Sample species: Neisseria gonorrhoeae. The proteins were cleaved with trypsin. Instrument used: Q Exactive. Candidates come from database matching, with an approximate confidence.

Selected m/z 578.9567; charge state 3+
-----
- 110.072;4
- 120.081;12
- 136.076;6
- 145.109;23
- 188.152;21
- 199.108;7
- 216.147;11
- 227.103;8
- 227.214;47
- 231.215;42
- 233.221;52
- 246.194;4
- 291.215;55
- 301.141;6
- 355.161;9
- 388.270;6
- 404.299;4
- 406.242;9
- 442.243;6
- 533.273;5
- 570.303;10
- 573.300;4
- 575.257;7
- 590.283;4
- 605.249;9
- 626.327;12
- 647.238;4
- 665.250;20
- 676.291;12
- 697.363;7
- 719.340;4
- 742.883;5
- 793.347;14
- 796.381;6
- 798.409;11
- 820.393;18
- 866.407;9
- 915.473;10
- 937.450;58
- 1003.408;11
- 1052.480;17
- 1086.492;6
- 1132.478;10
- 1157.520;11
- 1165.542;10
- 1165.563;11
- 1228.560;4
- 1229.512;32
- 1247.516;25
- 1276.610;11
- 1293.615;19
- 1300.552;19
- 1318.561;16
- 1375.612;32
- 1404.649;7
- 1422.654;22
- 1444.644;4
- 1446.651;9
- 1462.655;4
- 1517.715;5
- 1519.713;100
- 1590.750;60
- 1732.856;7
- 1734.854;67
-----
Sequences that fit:
1. (itraq4)-APEQLDAFAGYDK(itraq4) plus a sodium ion in place of a proton (+21.982 Da), site not determined - fairly high
Protein: 5-methyltetrahydropteroyltriglutamate--homocysteine methyltransferase (metE, Q5F863); Position in protein: 266-278; Protein's organism: Neisseria gonorrhoeae; Precursor neutral mass: 1733.848 Da
Marked peaks: y12 = 1519.713; prec = 1734.854; y1 = 291.215; intact tag = 145.109; y11 = 1422.654; a1 = 188.152; y10 = 1293.615; b6 = 820.393; y8 = 1052.480; y4 = 626.327; F immonium = 120.081; int PEQLD(na)A = 676.291; b1 = 216.147; y9 = 1165.563; b4 = 570.303; y7 = 915.473; y2 = 406.242; int PEQ = 355.161; y5 = 697.363; y11-H2O = 1404.649; b3 = 442.243; Y immonium = 136.076; b12 = 1444.644